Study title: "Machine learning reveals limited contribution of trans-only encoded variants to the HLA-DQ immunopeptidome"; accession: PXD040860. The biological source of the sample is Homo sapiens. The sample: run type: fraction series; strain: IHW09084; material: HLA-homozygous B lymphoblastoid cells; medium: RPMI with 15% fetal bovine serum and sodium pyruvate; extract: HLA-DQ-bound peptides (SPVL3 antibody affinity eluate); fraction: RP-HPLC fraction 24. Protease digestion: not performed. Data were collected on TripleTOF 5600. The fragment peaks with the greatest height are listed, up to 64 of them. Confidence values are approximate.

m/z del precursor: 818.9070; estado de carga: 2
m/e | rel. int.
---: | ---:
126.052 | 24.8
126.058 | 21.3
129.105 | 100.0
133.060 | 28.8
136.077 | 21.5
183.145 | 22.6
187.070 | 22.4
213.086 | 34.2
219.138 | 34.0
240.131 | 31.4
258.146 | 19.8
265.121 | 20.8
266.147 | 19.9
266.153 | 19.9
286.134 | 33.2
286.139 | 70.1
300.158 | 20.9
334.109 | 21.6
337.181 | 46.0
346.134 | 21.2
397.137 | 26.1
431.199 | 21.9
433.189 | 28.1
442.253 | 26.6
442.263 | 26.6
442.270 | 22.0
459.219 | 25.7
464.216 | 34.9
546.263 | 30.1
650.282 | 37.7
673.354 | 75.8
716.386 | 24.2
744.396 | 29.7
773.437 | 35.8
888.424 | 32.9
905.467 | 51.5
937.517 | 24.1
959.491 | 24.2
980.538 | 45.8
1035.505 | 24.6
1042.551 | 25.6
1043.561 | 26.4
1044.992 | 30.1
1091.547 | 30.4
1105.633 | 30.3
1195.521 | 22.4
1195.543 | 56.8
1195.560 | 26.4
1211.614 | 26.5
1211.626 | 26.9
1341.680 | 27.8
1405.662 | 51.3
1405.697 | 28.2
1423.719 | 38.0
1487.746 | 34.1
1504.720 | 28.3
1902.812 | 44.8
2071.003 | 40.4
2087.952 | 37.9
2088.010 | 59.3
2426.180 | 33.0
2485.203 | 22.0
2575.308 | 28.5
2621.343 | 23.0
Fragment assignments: y1 +N (133.060); y4 +PLV (442.263); y8 (905.467); y9 +W (1091.547); b3 +VGE (286.139); b5 +IM[Oxidation] (546.263); b10 (1195.543); b12 +PL (1405.697); b8-CH4SO (888.424); b12-CH4SO (1341.680); a3 (258.146); immonium Y (136.077)
Ranked matches:
* VGEIM[Oxidation]WGYKDPLVN	0.90
Elemental formula: C75H113N17O22S
Precursor mass error: +1.7 ppm
Share of listed intensity explained: 20%
Cleavages seen: 6 of 13
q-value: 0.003
Taxon: Homo sapiens
Neutral mass: 1635.799 Da
Stretches of unproven order: V1-E3, I4-M5, G7-D10, P11-L12